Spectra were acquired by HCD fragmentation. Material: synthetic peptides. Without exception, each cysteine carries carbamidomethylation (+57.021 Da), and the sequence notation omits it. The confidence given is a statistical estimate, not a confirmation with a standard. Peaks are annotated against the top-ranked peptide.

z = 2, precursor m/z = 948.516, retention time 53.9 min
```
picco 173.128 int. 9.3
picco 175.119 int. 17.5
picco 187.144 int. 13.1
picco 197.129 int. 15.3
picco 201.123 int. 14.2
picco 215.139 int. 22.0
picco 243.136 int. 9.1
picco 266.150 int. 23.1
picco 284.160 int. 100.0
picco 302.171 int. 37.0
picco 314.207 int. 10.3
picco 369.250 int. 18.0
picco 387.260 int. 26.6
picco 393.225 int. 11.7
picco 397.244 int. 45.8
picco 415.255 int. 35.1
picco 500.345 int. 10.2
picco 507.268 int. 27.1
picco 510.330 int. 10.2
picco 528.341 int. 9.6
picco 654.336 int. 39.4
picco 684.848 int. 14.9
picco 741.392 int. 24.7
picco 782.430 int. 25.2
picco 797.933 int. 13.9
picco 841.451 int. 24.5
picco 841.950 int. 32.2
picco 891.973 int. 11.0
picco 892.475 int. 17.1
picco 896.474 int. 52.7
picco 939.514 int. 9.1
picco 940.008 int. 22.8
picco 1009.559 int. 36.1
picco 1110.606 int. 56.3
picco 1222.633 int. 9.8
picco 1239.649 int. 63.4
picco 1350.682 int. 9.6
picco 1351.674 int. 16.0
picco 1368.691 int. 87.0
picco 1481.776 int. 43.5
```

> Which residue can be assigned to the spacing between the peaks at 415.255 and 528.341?
gap=113.086; residue=leucine or isoleucine (L/I); residue mass=113.084

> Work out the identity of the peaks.
y1+ +R: 175.119
y3+ +FA: 393.225
y4+ +N: 507.268
y5+ +F: 654.336
y6+ +K: 782.430
y7+ +N: 896.474
y8+ +L: 1009.559
y9+ +T: 1110.606
y10+ +E: 1239.649
y11+ +E: 1368.691
y11++: 684.848
y12+ +L: 1481.776
y12++: 741.392
y13++ +L: 797.933
y14++ +S: 841.451
y15++ +T: 891.973
b2+ +LT: 215.139
b3+ +S: 302.171
b4+ +L: 415.255
b5+ +L: 528.341
y11-H2O+: 1350.682
y11-NH3+: 1351.674
b2-H2O+: 197.129
b3-H2O+: 284.160
b4-H2O+: 397.244
b5-H2O+: 510.330
a2+: 187.144
a4+: 387.260
a5+: 500.345
precursor-H2O++: 939.514
precursor-NH3++: 940.008
internal-SL-CO: 173.128
internal-SL: 201.123
internal-LE: 243.136
internal-SLL: 314.207
y14++ isotope: 841.950
y15++ isotope: 892.475

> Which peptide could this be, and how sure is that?
LTSLLEETLNKFNFAR (very strong)

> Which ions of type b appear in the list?
b2, b3, b4 and b5.

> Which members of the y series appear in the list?
y1, y3, y4, y5, y6, y7, y8, y9, y10, y11, y12, y13, y14 and y15.

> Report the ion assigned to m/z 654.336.
You are looking at y5+ at m/z 654.336, which corresponds to the last 5 residues (FNFAR), charge 1+.

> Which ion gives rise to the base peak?
The peak at m/z 284.160 comes from b3-H2O+, that is, the first 3 residues (LTS), charge 1+ after loss of water.